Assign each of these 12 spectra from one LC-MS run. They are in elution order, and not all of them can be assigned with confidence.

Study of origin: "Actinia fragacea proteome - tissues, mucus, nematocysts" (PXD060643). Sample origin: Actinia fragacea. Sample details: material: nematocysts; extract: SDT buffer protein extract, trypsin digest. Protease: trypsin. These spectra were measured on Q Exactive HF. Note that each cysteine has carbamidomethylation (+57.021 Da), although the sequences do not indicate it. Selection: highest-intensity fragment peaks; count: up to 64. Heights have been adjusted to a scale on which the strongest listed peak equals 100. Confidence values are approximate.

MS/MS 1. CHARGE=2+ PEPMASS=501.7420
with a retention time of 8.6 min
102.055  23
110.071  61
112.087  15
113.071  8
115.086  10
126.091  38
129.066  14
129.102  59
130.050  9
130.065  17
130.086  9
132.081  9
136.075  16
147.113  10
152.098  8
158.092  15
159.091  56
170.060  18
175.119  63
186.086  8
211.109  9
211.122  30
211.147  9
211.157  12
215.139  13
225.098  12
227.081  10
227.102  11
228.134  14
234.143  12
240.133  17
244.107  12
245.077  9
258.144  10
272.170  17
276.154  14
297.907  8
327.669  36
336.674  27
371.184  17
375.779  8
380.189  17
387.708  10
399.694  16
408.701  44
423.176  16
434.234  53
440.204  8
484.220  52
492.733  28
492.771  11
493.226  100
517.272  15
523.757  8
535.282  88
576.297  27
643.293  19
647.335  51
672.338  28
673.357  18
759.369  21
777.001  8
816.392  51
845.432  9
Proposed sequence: WGSHTATSR
Confidence: good, 95%
Next best: nothing close
Chemical formula: C42H63N15O14
Calculated monoisotopic mass: 1001.4679 Da
Cleavages seen: 6 of 8
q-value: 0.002
Fragment ions: imm H 110.07, imm R-17 112.09, y1-17 158.09, imm W 159.09, y1 175.12, internal SH 225.10, b2 244.11, y6-18^2+ 327.67, y6^2+ 336.67, y7-18^2+ 371.18, y7^2+ 380.19, y8-18^2+ 399.69, y8^2+ 408.70, y4 434.23, prec-18^2+ 492.73, prec-17^2+ 493.23, y5-18 517.27, y5 535.28, y6 672.34, y7 759.37, y8 816.39

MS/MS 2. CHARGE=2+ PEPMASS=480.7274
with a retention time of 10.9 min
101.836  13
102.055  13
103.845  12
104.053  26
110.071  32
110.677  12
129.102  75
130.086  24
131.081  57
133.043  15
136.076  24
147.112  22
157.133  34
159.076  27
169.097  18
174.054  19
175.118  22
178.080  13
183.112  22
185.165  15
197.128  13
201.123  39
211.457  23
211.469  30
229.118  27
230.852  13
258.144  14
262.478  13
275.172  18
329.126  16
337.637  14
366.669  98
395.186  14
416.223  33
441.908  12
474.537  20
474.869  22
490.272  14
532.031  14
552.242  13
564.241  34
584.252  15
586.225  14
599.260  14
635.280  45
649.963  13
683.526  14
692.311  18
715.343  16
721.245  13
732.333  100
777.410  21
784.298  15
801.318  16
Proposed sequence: IDPACEQK
Confidence: good, 90%
Next best: nothing close
Chemical formula: C39H65N11O15S
Calculated monoisotopic mass: 959.4382 Da
Cleavages seen: 5 of 7
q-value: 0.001
Fragment ions: imm E 102.06, y1-18 129.10, y1-17 130.09, imm C(cam) 133.04, y1 147.11, a2 201.12, b2 229.12, y2-17 258.14, y2 275.17, internal PAC 329.13, y6^2+ 366.67, y4 564.24, internal PACEQ 586.23, y5 635.28, y6 732.33

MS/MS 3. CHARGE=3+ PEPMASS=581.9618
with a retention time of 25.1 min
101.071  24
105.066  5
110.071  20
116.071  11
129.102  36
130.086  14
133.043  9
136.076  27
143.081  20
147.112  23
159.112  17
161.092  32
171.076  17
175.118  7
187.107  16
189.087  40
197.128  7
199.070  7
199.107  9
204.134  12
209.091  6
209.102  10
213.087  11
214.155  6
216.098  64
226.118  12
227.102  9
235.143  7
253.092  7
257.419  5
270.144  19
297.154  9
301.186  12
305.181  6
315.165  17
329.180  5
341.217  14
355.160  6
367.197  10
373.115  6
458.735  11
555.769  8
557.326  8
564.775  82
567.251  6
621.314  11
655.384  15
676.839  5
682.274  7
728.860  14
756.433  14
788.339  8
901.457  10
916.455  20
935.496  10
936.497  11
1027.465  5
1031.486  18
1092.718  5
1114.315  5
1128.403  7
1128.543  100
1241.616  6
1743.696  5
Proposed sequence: TSVSQIPDCTGTRPPK
Confidence: firm, 99%
Next best: nothing close
Chemical formula: C72H122N22O26S
Calculated monoisotopic mass: 1742.8621 Da
Cleavages seen: 10 of 15
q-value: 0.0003
Fragment ions: imm Q 101.07, y1-18 129.10, y1-17 130.09, imm C(cam) 133.04, y1 147.11, internal SV-28 159.11, a2 161.09, b2-18 171.08, internal SV 187.11, b2 189.09, internal PD 213.09, internal SQ 216.10, b3-18 270.14, internal VSQ-18 297.15, internal VSQ 315.17, internal SQI 329.18, y3 341.22, internal PDC 373.12, y8^2+ 458.74, y10-18^2+ 555.77, y10^2+ 564.78, y11^2+ 621.31, y6 655.38, y12-17^2+ 676.84, y13^2+ 728.86, y7 756.43, y8 916.46, y9 1031.49, y10 1128.54, y11 1241.62

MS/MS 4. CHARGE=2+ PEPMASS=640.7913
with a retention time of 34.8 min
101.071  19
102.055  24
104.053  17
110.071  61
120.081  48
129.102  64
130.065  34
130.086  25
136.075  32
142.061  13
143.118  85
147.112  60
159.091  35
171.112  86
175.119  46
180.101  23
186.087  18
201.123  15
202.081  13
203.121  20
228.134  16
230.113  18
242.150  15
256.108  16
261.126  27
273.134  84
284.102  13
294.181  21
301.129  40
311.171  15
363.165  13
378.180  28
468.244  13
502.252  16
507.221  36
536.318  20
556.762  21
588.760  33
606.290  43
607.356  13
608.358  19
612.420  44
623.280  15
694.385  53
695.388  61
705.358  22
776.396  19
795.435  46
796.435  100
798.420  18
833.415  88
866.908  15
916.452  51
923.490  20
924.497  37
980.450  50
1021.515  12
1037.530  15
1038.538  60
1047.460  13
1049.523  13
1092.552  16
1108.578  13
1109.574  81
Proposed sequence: NWM(ox)GAVVECAK
Confidence: firm, 99%
Next best: nothing close
Chemical formula: C54H85N15O17S2
Calculated monoisotopic mass: 1279.5689 Da
Cleavages seen: 8 of 10
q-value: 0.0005
Fragment ions: imm E 102.06, imm M 104.05, y1-18 129.10, y1-17 130.09, y1 147.11, imm W 159.09, y2-17 201.12, internal GAV 228.13, a2 273.13, b2-17 284.10, b2 301.13, y3 378.18, y4 507.22, y5 606.29, y6 705.36, y7 776.40, y8 833.42, y9-64 916.45, y9 980.45

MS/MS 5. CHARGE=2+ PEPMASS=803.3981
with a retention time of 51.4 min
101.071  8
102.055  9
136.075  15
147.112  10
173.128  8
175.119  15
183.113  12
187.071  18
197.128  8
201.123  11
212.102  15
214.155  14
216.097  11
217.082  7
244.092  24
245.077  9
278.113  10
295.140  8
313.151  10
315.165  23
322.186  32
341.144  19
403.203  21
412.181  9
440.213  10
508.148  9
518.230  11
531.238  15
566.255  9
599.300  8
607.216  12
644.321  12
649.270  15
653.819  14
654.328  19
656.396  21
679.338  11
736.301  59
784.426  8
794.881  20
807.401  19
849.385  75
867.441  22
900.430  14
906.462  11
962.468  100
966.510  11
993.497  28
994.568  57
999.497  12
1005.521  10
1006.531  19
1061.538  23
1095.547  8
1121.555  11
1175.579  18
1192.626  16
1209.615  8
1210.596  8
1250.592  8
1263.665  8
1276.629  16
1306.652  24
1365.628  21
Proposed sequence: GEIPNEVSYEIVEK
Confidence: fair, 80%
Next best: other (speculative, 20%)
Fragment ions: imm E 102.06, imm Y 136.08, y1 147.11, b2 187.07, y11^2+ 653.82, prec-17^2+ 794.88, y7 867.44, y8 966.51, y9 1095.55, y11 1306.65

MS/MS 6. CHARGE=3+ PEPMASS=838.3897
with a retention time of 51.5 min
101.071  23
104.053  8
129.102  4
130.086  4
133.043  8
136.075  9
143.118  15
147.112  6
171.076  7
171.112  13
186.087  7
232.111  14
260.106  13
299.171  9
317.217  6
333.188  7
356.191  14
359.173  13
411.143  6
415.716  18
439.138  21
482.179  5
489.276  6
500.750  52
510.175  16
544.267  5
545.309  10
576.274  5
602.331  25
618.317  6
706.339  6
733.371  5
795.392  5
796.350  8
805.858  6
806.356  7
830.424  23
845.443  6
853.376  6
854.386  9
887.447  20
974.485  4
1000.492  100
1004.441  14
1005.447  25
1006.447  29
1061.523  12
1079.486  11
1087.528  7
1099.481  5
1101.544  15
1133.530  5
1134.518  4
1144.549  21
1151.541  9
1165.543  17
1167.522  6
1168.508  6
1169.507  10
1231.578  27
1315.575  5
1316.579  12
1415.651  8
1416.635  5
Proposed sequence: GLQGPP(ox)GTAGQNGMSGSP(ox)GPMGPMGLK
Confidence: good, 90%
Next best: GLQGP(ox)PGTAGQNGMSGSP(ox)GPMGPMGLK (speculative, 5%)
The fragments leave the site open.
Chemical formula: C103H169N31O36S3
Calculated monoisotopic mass: 2512.1509 Da
Cleavages seen: 16 of 26
Fragment ions, assuming the first: imm Q 101.07, imm M 104.05, y1-18 129.10, y1-17 130.09, a2 143.12, y1 147.11, internal P(ox)G 171.08, b2 171.11, internal QG 186.09, b3 299.17, y3 317.22, b4 356.19, y8^2+ 415.72, y10^2+ 500.75, y11^2+ 544.27, y5 545.31, y6 602.33, y7 733.37, b9 795.39, y8 830.42, y9 887.45, y10 1000.49, y23^2+ 1079.49, y11 1087.53, y24-17^2+ 1099.48, b13-18 1133.53, b13-17 1134.52, y12 1144.55, b13 1151.54, y13 1231.58

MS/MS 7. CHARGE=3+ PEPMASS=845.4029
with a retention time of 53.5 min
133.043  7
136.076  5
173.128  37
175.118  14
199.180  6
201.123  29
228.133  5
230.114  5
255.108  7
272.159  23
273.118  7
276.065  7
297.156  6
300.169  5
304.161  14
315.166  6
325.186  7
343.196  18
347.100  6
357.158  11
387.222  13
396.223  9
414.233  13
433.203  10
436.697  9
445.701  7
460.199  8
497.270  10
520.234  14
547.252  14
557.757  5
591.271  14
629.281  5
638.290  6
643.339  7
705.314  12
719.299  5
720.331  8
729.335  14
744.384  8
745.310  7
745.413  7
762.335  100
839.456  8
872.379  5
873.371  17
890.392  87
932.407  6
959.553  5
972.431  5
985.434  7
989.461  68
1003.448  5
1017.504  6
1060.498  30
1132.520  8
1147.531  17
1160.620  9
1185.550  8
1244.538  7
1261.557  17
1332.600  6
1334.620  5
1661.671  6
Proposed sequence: not identified

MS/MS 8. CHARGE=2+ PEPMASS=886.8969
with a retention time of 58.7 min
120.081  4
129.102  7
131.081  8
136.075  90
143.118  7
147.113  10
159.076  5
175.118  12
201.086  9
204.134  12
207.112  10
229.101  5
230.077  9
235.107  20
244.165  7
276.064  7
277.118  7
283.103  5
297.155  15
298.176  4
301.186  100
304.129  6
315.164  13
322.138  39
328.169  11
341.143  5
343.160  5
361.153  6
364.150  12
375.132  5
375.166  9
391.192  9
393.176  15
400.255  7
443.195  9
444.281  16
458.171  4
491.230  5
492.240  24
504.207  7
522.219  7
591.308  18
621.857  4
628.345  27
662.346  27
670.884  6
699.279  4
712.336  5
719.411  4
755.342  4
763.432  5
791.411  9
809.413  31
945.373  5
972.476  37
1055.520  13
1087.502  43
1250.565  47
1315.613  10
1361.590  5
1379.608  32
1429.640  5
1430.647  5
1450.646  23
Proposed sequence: unassigned

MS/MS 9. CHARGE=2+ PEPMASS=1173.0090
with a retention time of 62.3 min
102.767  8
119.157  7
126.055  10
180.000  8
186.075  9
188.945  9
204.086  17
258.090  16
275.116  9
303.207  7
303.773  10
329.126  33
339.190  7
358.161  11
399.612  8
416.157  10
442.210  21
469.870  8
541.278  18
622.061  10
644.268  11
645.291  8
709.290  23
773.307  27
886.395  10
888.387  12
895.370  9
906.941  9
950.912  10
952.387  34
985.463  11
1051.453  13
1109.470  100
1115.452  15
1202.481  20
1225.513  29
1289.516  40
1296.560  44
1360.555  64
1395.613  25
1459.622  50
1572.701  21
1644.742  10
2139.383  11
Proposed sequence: LEDSPCALVASSYGWSGNM(ox)ER
Confidence: firm, 99%
Next best: nothing close
Chemical formula: C98H149N27O36S2
Calculated monoisotopic mass: 2344.0100 Da
Cleavages seen: 11 of 20
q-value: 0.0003
Fragment ions: internal PC 258.09, internal PCA 329.13, b3 358.16, internal SPCA 416.16, internal PCAL 442.21, internal PCALV 541.28, y6-64 645.29, y6 709.29, b7 773.31, b8 886.40, y8-64 888.39, y7 895.37, y17^2+ 950.91, y8 952.39, b9 985.46, y9-64 1051.45, y9 1115.45, y10 1202.48, y11-64 1225.51, y11 1289.52, y12-64 1296.56, y12 1360.56, y13-64 1395.61, y13 1459.62, y14 1572.70

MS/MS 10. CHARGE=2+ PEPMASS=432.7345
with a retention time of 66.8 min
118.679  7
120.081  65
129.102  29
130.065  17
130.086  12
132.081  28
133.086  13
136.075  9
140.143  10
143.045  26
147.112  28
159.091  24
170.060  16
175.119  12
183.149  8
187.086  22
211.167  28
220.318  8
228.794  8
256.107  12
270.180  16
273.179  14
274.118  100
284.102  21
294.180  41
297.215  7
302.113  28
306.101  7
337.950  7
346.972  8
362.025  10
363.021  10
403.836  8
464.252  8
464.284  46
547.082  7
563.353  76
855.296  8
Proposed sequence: DWVGLFK
Confidence: tentative, 55%
Next best: other (tentative, 45%)
Fragment ions: imm F 120.08, y1-18 129.10, y1-17 130.09, y1 147.11, imm W 159.09, internal VGL 270.18, a2 274.12, b2-18 284.10, y2 294.18, b2 302.11, y4 464.28, y5 563.35

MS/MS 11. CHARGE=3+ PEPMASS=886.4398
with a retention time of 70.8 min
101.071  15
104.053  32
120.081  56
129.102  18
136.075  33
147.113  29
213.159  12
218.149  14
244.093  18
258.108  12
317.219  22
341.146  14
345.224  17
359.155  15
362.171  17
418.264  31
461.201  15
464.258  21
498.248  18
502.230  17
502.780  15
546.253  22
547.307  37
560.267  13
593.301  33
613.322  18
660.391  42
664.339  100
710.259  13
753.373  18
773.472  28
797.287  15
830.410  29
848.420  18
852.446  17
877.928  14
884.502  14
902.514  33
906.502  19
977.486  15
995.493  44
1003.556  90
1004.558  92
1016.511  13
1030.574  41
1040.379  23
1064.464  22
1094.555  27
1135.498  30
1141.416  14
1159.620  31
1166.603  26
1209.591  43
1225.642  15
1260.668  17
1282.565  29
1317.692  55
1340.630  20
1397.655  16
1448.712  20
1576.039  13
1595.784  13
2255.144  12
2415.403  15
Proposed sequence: AAIHAEAPSFVDMGTEQEILETGIK
Confidence: firm, 99%
Next best: nothing close
Chemical formula: C116H185N29O40S
Calculated monoisotopic mass: 2656.3054 Da
Cleavages seen: 18 of 24
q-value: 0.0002
Fragment ions: imm Q 101.07, imm M 104.05, imm F 120.08, y1-18 129.10, y1 147.11, internal EQ 258.11, y3 317.22, internal TEQ-18 341.15, internal TEQ 359.16, internal FVD 362.17, y4 418.26, b5 464.26, b10^2+ 498.25, internal PSFVD 546.25, y5 547.31, b6 593.30, y6 660.39, b7 664.34, y7 773.47, b9-18 830.41, b9 848.42, y8-18 884.50, y8 902.51, b10-18 977.49, b10 995.49, y9 1030.57, b11 1094.56, y10 1159.62, b12 1209.59, y11 1260.67, y12 1317.69, b13 1340.63, b14 1397.66, y13 1448.71

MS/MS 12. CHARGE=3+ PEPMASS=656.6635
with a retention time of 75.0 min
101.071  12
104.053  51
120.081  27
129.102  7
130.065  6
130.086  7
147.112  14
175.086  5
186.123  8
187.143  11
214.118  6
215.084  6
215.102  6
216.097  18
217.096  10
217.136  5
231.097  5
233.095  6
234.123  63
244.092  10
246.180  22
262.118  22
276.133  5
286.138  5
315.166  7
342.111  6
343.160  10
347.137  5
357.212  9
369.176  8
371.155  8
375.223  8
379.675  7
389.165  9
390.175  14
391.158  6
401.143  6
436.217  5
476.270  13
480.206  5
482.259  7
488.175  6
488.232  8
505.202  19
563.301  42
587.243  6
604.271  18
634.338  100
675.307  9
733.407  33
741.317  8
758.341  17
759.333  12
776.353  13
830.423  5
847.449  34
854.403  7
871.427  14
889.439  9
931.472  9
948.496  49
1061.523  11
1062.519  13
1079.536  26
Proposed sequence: none found